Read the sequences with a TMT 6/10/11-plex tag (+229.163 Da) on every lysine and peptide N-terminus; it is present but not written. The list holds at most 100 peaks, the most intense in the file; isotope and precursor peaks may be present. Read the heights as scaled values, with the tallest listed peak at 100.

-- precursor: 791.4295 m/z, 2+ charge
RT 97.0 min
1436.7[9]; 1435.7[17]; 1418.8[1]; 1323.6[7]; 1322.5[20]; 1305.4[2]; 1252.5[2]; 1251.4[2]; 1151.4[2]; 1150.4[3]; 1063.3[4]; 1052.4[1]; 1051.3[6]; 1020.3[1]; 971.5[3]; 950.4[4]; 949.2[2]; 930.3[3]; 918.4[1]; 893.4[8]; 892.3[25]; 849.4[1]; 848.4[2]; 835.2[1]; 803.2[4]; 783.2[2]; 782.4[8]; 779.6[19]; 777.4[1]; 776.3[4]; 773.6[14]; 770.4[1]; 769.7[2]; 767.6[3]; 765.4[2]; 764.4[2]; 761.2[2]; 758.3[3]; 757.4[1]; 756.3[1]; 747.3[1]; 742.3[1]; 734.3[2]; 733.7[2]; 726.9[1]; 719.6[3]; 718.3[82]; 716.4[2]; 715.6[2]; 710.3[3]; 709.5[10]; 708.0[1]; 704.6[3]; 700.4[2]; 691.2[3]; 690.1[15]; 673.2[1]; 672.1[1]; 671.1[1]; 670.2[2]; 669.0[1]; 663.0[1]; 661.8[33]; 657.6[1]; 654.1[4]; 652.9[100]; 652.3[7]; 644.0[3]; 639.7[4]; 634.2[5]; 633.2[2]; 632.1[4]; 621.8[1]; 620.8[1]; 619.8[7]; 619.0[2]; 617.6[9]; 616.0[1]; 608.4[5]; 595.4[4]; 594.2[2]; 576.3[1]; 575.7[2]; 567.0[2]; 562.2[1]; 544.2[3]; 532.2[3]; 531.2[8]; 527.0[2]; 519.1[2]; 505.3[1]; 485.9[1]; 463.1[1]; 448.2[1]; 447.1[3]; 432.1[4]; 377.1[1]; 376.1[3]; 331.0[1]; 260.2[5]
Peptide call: MAVTFIGNSTAIQ
ID confidence: near certain, 99%
PTMs: only the fixed ones
Share of listed intensity explained: 30%
Cleavages seen: 8 of 12
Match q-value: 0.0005
Taxon: Homo sapiens
Measured neutral mass: 1580.844 Da
Residues whose order the peaks leave open: M1-V3, G7-N8, S9-T10
Labelled peaks:
  892.3 b6
  1322.5 b11
  779.6 b5
  1435.7 b12
  690.1 y7
  1436.7 b12 13C
  782.4 parent-H2O 2+
  531.2 b3
  893.4 b6 13C
  1323.6 b11 13C
  1051.3 y10
  260.2 y2
  632.1 b4
  950.4 y9
  1063.3 b8
  803.2 y8
  691.2 y7 13C
  532.2 b3 13C
  1251.4 b10
  1252.5 b10 13C
  1052.4 y10 13C

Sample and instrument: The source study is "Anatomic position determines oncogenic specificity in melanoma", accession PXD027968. The sample comes from Homo sapiens. Conditions of this sample: strain: WM3918; material: melanoma cells; genotype: CRKL overexpression; extract: anti-V5 immunoprecipitation; multiplexed groups: V5-tagged CRKL bait (6 replicates) and untagged CRKL control (5 replicates). The digesting enzyme was trypsin. MS/MS on Orbitrap Fusion Lumos, fragmentation by CID. The fragment scans are low resolution (about ±0.5 m/z).